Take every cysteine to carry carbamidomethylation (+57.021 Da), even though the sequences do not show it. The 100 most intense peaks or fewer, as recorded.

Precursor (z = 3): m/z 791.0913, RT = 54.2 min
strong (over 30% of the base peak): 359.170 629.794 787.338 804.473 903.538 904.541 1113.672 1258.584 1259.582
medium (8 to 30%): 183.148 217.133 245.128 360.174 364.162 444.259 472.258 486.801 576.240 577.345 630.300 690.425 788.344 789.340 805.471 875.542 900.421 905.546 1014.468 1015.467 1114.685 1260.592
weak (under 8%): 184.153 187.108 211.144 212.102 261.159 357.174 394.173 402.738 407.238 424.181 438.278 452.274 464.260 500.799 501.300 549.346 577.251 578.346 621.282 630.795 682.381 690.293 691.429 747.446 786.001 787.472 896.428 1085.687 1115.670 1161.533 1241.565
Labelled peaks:
int PI-CO: 183.15
int PI-CO 13C: 184.15
int PI: 211.14
int PN: 212.10
int PF-CO: 217.13
int PF: 245.13
int PFN: 359.17
int PFN 13C: 360.17
y3: 364.16
y7(2+): 394.17
b9(2+): 402.74
b4: 407.24
int PNPD: 424.18
b10(2+): 452.27
b5: 464.26
b11(2+): 500.80
b11(2+) 13C: 501.30
a6: 549.35
y5: 576.24
b6: 577.35
b6 13C: 578.35
y11-NH3(2+): 621.28
y11(2+): 629.79
y11(2+) 13C: 630.30
y11(2+) 13C2: 630.80
y6: 690.29
b7: 690.43
b7 13C: 691.43
b8: 747.45
y7: 787.34
y7 13C: 788.34
y7 13C2: 789.34
b9: 804.47
b9 13C: 805.47
a10: 875.54
y8: 900.42
b10: 903.54
b10 13C: 904.54
b10 13C2: 905.55
y9: 1014.47
y9 13C: 1015.47
a12: 1085.69
b12: 1113.67
b12 13C: 1114.69
y10: 1161.53
y11-NH3: 1241.57
y11: 1258.58
y11 13C: 1259.58
y11 13C2: 1260.59
Top candidate: AVVHGILGGVPIPFNLPNPDGCK (0.99)
Mods: only the fixed ones | Monoisotopic mass: 2370.2518 Da | Precursor error: +0.1 ppm | Explained intensity: 93% | Precursor neutral mass: 2370.252 Da

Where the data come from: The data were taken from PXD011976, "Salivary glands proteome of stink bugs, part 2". Origin (species): Nezara viridula. Experimental condition: material: salivary glands; sex and stage: mature female; extract: soluble protein extract, trypsin digest. The protein sample was treated with trypsin for digestion. The instrument in this experiment was Q Exactive Plus.